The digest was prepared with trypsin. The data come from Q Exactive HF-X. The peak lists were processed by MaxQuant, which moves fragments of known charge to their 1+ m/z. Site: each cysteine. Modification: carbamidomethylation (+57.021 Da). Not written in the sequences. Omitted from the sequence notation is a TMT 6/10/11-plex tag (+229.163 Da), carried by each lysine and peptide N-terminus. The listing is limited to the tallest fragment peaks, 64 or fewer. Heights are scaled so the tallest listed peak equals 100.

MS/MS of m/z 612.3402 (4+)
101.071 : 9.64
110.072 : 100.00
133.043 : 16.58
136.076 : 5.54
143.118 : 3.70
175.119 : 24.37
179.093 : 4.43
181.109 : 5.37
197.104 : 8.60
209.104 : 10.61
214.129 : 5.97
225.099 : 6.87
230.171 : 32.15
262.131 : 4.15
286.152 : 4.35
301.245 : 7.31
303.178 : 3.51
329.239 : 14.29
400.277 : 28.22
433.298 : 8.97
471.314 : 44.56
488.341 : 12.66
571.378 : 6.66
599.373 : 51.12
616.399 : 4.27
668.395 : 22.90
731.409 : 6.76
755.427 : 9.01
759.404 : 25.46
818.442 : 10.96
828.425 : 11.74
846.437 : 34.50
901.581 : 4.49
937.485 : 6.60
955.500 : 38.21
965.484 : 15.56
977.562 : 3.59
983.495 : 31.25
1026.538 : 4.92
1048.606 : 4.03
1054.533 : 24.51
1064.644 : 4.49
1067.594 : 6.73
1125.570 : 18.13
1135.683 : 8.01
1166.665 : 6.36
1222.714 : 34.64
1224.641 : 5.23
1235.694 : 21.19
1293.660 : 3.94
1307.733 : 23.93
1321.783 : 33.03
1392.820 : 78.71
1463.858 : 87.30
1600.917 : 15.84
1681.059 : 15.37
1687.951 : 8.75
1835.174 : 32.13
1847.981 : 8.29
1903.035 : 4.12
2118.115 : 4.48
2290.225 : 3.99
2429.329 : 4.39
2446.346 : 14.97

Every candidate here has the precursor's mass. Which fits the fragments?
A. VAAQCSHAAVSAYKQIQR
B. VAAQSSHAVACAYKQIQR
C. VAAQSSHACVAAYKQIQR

VAAQCSHAAVSAYKQIQR, labeled A. Looking at matched b and y ions, we get 24 for A, 12 for B and 12 for C.

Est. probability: 99%
Explained peaks:
mz,ion
175.119,y1
303.178,y2
901.581,y5
1064.644,y6
1135.683,y7
1222.714,y8
1321.783,y9
1392.820,y10
1463.858,y11
1600.917,y12
1687.951,y13
1847.981,y14
2118.115,y17
329.239,b1
400.277,b2
471.314,b3
599.373,b4
759.404,b5
846.437,b6
983.495,b7
1054.533,b8
1125.570,b9
1224.641,b10
1903.035,b14
286.152,y2-NH3
828.425,b6-H2O
965.484,b7-H2O
1293.660,b11-H2O
301.245,a1
571.378,a4
731.409,a5
818.442,a6
955.500,a7
1026.538,a8
2446.346,parent
181.109,int HA-CO
197.104,int SH-CO
209.104,int HA
225.099,int SH
101.071,Imm-Q
110.072,Imm-H
133.043,Imm-C(cam)
136.076,Imm-Y
230.171,intact tag